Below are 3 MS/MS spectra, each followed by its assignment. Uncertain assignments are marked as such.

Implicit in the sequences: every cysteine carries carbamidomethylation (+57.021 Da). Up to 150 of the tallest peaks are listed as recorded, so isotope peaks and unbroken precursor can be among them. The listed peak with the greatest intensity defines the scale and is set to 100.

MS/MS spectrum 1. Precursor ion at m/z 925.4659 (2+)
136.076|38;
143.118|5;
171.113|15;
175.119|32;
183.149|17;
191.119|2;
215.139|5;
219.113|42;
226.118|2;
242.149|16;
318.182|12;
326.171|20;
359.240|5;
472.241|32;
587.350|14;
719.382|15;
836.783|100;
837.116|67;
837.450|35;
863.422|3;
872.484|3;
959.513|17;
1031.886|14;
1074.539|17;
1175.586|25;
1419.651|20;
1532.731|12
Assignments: none made
Ranking: unidentified

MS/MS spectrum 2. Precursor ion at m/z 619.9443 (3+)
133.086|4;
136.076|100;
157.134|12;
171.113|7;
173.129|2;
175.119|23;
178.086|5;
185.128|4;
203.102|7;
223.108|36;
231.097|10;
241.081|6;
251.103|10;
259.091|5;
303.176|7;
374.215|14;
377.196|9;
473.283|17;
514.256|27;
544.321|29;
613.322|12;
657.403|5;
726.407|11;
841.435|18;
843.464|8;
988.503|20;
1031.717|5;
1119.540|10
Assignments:
immonium Y: 136.08
y1: 175.12
int. TQ[Deamidated]-CO: 203.10
a2: 223.11
int. TQ[Deamidated]: 231.10
int. Q[Deamidated]E-H2O: 241.08
b2: 251.10
int. Q[Deamidated]E: 259.09
y3: 377.20
y4: 514.26
y5: 613.32
y6: 726.41
y7: 841.44
y8: 988.50
y9: 1119.54
Ranking:
  YSTQ[Deamidated]EEMFDLVHAMR	likely
  YSTQEEMFDLVHAMR as its M+1 isotope	long shot

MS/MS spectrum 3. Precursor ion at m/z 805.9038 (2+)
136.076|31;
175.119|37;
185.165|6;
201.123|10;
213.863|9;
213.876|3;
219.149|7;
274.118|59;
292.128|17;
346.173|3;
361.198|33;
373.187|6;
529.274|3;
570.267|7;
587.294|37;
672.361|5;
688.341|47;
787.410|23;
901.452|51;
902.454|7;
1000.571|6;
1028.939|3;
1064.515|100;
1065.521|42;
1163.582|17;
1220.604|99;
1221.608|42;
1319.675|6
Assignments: none made
Ranking: no peptide assigned

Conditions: The digesting enzyme was trypsin. For these measurements the instrument was Q Exactive.